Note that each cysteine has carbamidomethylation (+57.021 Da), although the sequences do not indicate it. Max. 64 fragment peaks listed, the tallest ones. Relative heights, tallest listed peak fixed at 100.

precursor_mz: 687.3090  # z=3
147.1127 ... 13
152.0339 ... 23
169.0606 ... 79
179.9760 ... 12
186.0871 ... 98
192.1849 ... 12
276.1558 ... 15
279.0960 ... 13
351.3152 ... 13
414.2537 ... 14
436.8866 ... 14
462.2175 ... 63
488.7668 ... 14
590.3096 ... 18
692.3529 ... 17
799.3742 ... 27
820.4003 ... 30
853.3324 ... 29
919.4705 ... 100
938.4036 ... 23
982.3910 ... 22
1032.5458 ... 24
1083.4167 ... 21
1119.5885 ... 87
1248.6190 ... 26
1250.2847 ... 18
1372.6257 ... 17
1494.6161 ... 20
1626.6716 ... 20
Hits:
* GQYDTSCESIVETKGEEK [secure]
Modified residues: only the fixed ones
Calculated mass: 2058.9052 Da
Precursor mass error: -0.0 ppm
Cleavages seen: 10 of 17
Protein match: CMRF35-like molecule 2 (CD300E, Q496F6)
Protein positions: 52-69
Measured neutral mass: 2058.905 Da
Order not shown by the fragments: G1-Q2, Y3-C7, E12-T13, G15-E16
Peak labels:
y1	147.1127
b2-17	169.0606
b2	186.0871
y2	276.1558
int(YD)	279.0960
y4	462.2175
y5	590.3096
y7	820.4003
y8	919.4705
y9	1032.5458
y10	1119.5885
y11	1248.6190

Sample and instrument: The sample originates from Homo sapiens. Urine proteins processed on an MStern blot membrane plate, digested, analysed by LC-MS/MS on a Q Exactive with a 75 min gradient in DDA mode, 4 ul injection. Recorded for this sample: material: urine; method: MStern blot, Q Exactive, 75 min gradient, DDA. The digestion used trypsin. Fragmentation | HCD.